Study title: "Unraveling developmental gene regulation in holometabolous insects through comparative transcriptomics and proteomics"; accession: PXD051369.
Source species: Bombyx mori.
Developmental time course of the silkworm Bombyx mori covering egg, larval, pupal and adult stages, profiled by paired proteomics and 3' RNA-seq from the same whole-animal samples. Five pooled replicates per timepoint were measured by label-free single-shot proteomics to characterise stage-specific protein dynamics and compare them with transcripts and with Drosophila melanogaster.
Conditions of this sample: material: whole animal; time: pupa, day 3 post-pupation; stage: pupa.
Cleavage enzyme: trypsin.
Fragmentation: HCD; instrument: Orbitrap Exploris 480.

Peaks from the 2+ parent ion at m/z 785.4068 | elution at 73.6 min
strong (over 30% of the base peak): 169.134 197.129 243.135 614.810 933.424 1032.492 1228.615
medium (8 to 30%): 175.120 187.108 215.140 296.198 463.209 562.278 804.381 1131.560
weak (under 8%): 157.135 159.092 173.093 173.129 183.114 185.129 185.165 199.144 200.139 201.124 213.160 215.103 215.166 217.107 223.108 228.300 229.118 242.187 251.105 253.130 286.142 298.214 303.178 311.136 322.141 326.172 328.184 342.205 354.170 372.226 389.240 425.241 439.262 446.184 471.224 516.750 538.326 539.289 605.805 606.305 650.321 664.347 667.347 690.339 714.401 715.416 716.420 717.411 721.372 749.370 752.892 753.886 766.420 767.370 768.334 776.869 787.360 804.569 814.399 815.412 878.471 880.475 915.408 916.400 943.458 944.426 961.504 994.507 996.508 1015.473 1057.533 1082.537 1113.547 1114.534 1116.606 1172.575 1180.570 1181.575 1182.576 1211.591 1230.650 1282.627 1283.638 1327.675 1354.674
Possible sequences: {"IEVPVVENQVC[+57.0215]QR": 0.99}
PTMs: carbamidomethylation on C11; Elemental formula: C66H112N20O22S; Calculated mass: 1568.7981 Da; Precursor error: +0.6 ppm; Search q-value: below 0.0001; Residues whose order the peaks leave open: I1-E2
Fragment matches: 169.134 [int. VP-CO] | 175.120 [y1] | 197.129 [int. VP] | 199.144 [int. VV] | 201.124 [int. EV-CO] | 215.140 [a2] | 229.118 [int. EV] | 243.135 [b2] | 296.198 [int. VPV] | 303.178 [y2] | 326.172 [int. EVP] | 342.205 [b3] | 425.241 [int. EVPV] | 439.262 [b4] | 446.184 [y3-NH3] | 463.209 [y3] | 471.224 [int. VENQ] | 516.750 [y8(2+)] | 538.326 [b5] | 562.278 [y4] | 605.805 [y10-H2O(2+)] | 614.810 [y10(2+)] | 664.347 [y11(2+)] | 667.347 [int. PVVENQ] | 690.339 [y5] | 787.360 [y6-NH3] | 804.381 [y6] | 880.475 [b8] | 915.408 [y7-H2O] | 916.400 [y7-NH3] | 933.424 [y7] | 1015.473 [y8-NH3] | 1032.492 [y8] | 1113.547 [y9-H2O] | 1114.534 [y9-NH3] | 1131.560 [y9] | 1211.591 [y10-NH3] | 1228.615 [y10] | 1327.675 [y11]